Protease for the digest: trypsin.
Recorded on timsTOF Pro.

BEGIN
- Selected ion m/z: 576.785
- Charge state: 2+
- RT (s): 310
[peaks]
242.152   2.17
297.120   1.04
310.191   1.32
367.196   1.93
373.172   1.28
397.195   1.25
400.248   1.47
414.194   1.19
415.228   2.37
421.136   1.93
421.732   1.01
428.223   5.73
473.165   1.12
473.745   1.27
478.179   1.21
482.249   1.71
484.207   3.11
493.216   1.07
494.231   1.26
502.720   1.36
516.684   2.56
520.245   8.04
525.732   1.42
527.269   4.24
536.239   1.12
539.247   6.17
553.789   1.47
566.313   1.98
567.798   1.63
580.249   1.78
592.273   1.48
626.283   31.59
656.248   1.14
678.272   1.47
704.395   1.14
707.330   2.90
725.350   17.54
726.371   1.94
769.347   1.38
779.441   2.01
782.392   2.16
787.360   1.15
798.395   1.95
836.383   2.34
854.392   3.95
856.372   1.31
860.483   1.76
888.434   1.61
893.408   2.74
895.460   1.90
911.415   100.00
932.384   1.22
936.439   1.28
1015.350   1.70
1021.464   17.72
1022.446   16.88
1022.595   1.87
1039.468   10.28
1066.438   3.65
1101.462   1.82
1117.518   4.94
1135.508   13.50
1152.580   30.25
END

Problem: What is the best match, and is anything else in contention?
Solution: IQGEVSGDYGK - secure, 99%

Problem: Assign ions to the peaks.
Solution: y9 (911.415), y6 (626.283), y10-H2O (1021.464), y7 (725.350), y10-NH3 (1022.446), y10 (1039.468), y10 2+ (520.245), y5 (539.247), y8 (854.392), y7-H2O (707.330), y9-H2O (893.408), y8-H2O (836.383), b2 (242.152), y3 (367.196), b8-NH3 (769.347), GEVS internal (373.172)

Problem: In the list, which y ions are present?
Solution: y3, y5, y6, y7, y8, y9 and y10.

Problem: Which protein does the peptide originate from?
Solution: Annexin (L914_10657, W2N676), residues 317 to 327; it is shared, with other genes numbering 2.